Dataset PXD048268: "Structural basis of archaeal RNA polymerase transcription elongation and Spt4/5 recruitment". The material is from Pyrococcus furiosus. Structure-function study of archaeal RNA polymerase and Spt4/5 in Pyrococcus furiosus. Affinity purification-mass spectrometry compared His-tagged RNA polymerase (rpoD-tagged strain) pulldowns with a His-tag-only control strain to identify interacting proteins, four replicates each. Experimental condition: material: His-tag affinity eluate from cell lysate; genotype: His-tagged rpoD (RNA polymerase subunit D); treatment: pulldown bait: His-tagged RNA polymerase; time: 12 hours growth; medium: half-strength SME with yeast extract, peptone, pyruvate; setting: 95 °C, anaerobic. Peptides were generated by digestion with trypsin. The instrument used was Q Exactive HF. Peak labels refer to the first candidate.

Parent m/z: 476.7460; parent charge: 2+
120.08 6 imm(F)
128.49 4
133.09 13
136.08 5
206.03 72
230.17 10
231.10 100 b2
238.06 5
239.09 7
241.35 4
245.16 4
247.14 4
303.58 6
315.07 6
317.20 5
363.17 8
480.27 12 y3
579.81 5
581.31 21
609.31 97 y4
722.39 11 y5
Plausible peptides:
#1 ETLEWFK: 75%
#2 another sequence or form: 25%
Measured neutral mass: 951.477 Da